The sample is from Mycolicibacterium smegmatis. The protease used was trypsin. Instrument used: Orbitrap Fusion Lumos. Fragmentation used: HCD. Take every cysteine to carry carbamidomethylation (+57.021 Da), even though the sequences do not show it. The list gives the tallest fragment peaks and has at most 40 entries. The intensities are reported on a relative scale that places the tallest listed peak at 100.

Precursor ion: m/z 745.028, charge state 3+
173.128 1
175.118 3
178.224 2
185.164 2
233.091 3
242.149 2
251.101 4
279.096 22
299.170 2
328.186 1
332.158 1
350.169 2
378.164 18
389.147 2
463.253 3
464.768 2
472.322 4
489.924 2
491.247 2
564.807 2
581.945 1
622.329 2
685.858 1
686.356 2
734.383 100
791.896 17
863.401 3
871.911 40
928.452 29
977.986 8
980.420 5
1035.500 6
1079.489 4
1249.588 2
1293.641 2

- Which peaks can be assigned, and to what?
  {"y1 +R": 175.12, "y4 +LLA": 472.32, "y8^2": 464.77, "y10^2 +AE": 564.81, "y12^2 +QN": 685.86, "y13^2 +P": 734.38, "y14^2 +D": 791.90, "y15^2 +C": 871.91, "y16^2 +L": 928.45, "y17^2 +V": 977.99, "y18^2 +D": 1035.50, "b2 +YD": 279.10, "b3 +V": 378.16, "b4 +L": 491.25, "y15-NH3^2": 863.40, "a2": 251.10, "a3": 350.17, "a4": 463.25, "int. DVL": 328.19, "int. LCD": 389.15, "y12^2+i": 686.36}

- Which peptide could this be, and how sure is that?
  1) YDVLCDPQNAEQGRDLLAR: 0.99
Further peaks fit a co-eluting peptide: LQGIVSWGSGCAQK, 2+, precursor 745.87. Ions: b2 242.15, b3 299.17, y9 980.42, y10 1079.49, y12 1249.59